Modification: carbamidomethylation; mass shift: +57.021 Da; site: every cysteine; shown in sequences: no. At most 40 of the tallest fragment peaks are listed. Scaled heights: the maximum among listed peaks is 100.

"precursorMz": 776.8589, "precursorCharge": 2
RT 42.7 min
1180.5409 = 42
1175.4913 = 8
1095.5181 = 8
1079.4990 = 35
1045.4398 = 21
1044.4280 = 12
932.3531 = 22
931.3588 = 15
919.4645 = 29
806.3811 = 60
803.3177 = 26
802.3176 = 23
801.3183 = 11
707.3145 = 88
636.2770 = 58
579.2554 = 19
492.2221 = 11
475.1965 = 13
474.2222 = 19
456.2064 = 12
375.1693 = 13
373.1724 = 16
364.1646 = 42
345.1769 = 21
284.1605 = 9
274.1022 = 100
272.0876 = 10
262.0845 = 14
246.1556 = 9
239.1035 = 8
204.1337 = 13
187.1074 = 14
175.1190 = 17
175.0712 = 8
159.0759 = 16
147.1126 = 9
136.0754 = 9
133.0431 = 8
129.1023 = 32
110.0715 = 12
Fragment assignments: y1 (147.1126); y2 (204.1337); y3 (364.1646); y4 (492.2221); y5 (579.2554); y6 (636.2770); y7 (707.3145); y8 (806.3811); y9 (919.4645); y10 (1079.4990); y11 (1180.5409); b2 (159.0759); b3 (274.1022); b4 (373.1724); b5 (474.2222); y1-H2O (129.1023); y2-NH3 (187.1074); y4-NH3 (475.1965); b5-H2O (456.2064); a4 (345.1769); internal-TC (262.0845); internal-TCL (375.1693); imm(C(cam)) (133.0431)
Peptide matches:
1) TGDVTCLVAGSQCGK (0.99)
PTMs: only the fixed ones
Chemical formula: C61H105N19O24S2
Theoretical neutral mass: 1551.7021 Da
Precursor error: +0.7 ppm
Intensity explained: 75%
Backbone bonds with an ion: 13 of 14
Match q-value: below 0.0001
From protein: Electron transfer flavoprotein alpha/beta-subunit N-terminal domain-containing protein (DPMN_110418, A0A9D4KCJ6)
Location: 60-74

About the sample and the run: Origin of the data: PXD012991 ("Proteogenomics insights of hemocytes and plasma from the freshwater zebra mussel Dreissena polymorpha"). The origin of the sample is Dreissena polymorpha. Protease for the digest: trypsin. Data were collected on Q Exactive.